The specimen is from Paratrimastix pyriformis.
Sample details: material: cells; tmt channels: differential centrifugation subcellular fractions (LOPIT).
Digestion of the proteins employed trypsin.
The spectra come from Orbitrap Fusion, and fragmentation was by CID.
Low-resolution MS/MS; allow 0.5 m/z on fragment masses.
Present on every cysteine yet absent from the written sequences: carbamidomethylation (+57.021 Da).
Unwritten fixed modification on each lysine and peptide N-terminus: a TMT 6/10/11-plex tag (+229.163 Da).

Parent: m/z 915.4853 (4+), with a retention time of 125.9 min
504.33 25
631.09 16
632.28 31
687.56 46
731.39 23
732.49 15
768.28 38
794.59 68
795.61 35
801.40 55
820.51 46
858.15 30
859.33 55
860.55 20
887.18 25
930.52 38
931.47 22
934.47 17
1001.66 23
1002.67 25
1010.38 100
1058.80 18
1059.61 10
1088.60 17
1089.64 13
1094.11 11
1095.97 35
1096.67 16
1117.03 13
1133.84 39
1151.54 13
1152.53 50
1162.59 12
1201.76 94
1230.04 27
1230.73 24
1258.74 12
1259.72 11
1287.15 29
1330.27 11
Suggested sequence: SENVKDEITIEGNDIDAVGLSAAQVQQ(deam)ISR (confidence 80%); SENVKDEITIEGNDIDAVGLSAAQVQ(deam)QISR (confidence 15%)
The site of the modification is ambiguous.
Taxon: Paratrimastix pyriformis
Observed mass: 3657.912 Da
Fragment assignments, assuming the first: y4 (504.33), b7(2+) (631.09), y5 (632.28), b8(2+) (687.56), y6 (731.39), b10(2+) (794.59), y7 or b11(2+) (859.33), y8 (930.52), y8 M+1 (931.47), y9 (1001.66), b15(2+) (1058.80), y10 (1088.60), y10 M+1 (1089.64), b17(2+) (1151.54), y11 (1201.76), b19(2+) (1230.04), y12 (1258.74), y12 M+1 (1259.72)